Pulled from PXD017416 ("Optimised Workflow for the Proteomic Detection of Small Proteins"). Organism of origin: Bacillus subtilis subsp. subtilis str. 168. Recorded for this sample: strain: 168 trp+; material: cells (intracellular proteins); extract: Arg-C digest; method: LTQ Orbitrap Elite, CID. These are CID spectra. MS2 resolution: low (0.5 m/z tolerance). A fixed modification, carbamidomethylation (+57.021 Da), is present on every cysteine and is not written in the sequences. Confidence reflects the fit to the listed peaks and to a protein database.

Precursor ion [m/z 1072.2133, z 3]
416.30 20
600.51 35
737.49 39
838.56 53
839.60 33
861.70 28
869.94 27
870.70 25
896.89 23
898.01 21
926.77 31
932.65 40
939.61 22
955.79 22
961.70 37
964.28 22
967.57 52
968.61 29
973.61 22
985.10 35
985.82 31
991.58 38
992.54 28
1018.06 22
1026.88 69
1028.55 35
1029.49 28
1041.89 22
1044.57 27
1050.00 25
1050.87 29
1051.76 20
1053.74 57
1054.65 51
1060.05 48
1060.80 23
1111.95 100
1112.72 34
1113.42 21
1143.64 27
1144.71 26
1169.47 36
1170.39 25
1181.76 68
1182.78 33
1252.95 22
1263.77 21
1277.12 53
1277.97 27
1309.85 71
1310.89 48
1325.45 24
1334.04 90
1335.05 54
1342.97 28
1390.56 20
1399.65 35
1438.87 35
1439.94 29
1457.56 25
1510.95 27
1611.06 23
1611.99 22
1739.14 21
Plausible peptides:
#1 DM(ox)ASKNSQDGISLIQTAEGALTETHAILQR (secure)
Mods: oxidation on M2; Chemical formula: C133H224N40O50S; Matched intensity: 48%; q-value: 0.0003; Termini: one end was not made by the enzyme; Residues whose order the peaks leave open: D1-M2, A3-K5, S7-Q8, G10-I11, S12-L13, T16-A17, L21-T22, A26-I27, L28-R30
Assigned peaks: y21++ (1111.95), y25++ (1334.04), y12 (1309.85), y19++ (1026.88), y10 (1181.76), y7 (838.56), y24++ (1277.12), y8 (967.57), y12 isotope (1310.89), y6 (737.49), y22++ (1169.47), y28+++ (985.10), y13 (1438.87), y5 (600.51), y10 isotope (1182.78), y7 isotope (839.60), y17++ (926.77), y8 isotope (968.61), y13 isotope (1439.94), y16++ (869.94), y15 (1611.06), y15 isotope (1611.99), y11 (1252.95), y16 (1739.14), y3 (416.30)